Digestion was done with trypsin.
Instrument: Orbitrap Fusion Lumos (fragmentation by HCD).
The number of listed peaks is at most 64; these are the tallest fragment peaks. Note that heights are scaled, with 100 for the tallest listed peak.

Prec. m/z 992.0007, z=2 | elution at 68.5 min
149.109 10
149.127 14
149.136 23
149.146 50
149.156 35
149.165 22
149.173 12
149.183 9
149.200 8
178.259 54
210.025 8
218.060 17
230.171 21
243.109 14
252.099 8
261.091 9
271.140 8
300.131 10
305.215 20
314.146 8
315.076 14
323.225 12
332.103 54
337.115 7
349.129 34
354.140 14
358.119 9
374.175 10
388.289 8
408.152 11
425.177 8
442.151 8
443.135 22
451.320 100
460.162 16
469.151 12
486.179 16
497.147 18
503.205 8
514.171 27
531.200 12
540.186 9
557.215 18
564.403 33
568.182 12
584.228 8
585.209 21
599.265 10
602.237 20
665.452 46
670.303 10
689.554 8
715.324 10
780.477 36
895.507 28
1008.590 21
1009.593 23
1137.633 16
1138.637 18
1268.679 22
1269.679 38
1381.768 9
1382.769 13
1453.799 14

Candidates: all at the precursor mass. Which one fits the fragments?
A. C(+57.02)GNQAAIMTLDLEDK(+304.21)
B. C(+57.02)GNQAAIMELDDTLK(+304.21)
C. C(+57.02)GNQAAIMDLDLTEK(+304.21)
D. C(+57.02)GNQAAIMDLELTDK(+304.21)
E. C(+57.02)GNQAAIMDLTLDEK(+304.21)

C(+57.02)GNQAAIMELDDTLK(+304.21), labeled B.

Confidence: 99%
Identified fragments: b2 (218.06); internal NQ (243.11); internal ME (261.09); internal QAA (271.14); internal GNQ (300.13); intact tag (305.22); internal NQA (314.15); b3-NH3 (315.08); b3 (332.10); internal IME (374.18); b4-H2O (442.15); b4-NH3 (443.14); y1 (451.32); b4 (460.16); a5 (503.21); b5-NH3 (514.17); b5 (531.20); y2 (564.40); b6-H2O (584.23); b6-NH3 (585.21); b6 (602.24); y3 (665.45); b7 (715.32); y4 (780.48); y5 (895.51); y6 (1008.59); y6 13C (1009.59); y7 (1137.63); y7 13C (1138.64); y8 (1268.68); y9 (1381.77); y9 13C (1382.77)